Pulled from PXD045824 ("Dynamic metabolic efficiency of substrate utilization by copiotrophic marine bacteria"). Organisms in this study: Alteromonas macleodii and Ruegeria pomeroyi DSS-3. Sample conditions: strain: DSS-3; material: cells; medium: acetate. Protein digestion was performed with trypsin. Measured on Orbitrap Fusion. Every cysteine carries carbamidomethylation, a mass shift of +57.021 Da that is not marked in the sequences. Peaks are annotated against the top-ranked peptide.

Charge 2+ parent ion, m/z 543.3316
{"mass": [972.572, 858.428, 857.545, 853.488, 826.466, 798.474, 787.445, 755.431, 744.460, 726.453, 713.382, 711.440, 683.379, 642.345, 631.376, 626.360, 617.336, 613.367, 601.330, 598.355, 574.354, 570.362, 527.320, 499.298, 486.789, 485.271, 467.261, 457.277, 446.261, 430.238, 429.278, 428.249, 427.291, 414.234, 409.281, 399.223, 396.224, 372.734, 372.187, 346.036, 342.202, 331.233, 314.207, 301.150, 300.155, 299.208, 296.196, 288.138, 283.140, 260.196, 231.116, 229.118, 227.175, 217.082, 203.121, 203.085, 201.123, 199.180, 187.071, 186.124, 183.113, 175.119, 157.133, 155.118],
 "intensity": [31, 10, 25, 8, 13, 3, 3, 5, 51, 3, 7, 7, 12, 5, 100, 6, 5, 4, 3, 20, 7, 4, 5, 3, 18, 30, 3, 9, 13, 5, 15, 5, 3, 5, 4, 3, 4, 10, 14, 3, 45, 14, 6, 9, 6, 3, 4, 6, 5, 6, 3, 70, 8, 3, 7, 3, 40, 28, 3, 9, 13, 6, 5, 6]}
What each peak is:
260.196 → y2+
331.233 → y3+
446.261 → y4+
574.354 → y5+
631.376 → y6+
744.460 → y7+
372.734 → y7++
857.545 → y8+
429.278 → y8++
972.572 → y9+
486.789 → y9++
229.118 → b2+
342.202 → b3+
755.431 → b7+
826.466 → b8+
428.249 → y4-H2O+
613.367 → y6-H2O+
726.453 → y7-H2O+
201.123 → a2+
314.207 → a3+
798.474 → a8+
186.124 → GK internal
187.071 → DA internal
199.180 → LI-CO internal
227.175 → LI internal
299.208 → IGK internal
300.155 → DAI internal
301.150 → GKD internal
372.187 → GKDA internal
399.223 → DLIG internal
414.234 → IGKD internal
Plausible peptides:
- IDLIGKDAIK	99%
Calculated mass: 1084.6492 Da | Error: -0.5 ppm | Bond coverage: 8 of 9 | Protein match: Cobaltochelatase subunit CobS (SPO2853, Q5LPJ5) | Protein positions: 104-113 | Organism: Ruegeria pomeroyi | Neutral mass: 1084.649 Da | Residues whose order the peaks leave open: I9-K10